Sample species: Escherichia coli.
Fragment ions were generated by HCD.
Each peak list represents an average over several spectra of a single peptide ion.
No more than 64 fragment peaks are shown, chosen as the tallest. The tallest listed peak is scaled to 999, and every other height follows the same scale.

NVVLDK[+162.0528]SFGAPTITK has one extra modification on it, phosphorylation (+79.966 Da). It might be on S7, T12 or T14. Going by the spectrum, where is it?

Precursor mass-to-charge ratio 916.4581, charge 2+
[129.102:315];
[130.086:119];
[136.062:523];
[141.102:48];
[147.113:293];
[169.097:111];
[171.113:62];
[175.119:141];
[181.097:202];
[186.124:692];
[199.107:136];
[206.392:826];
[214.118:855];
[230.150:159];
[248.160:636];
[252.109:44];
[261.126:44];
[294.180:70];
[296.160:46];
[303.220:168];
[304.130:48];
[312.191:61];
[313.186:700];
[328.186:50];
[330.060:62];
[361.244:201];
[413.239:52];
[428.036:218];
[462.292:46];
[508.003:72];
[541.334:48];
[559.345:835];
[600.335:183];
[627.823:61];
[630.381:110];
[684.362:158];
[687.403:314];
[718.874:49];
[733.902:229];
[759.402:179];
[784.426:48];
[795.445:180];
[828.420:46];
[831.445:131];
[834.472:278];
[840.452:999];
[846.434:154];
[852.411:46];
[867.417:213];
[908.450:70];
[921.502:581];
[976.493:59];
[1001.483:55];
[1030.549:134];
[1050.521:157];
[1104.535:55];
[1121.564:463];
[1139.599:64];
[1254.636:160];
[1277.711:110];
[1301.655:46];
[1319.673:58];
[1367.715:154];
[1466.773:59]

The location is S7: NVVLDK[+162.0528]S[+79.9663]FGAPTITK. The site that agrees with y5 at 559.345, y7 at 687.403 and y8 at 834.472 is S7 and not T12. S7 fits y2 at 248.160, y5 at 559.345 and y7 at 687.403; the alternative, T14, fails to.

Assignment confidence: almost certain
Ions assigned: {"y1-H2O": 129.102, "y1-NH3": 130.086, "internal AP-CO": 141.102, "y1": 147.113, "internal AP": 169.097, "internal PT-CO": 171.113, "internal PT-H2O": 181.097, "a2": 186.124, "internal PT": 199.107, "b2": 214.118, "y2-H2O": 230.150, "y2": 248.160, "internal PTI-H2O": 294.180, "b3-NH3": 296.160, "internal PTI": 312.191, "b3": 313.186, "internal VLD": 328.186, "y3": 361.244, "internal PTIT": 413.239, "y4": 462.292, "y5-H2O": 541.334, "y5": 559.345, "y6": 630.381, "y7": 687.403, "b6": 831.445, "y8": 834.472}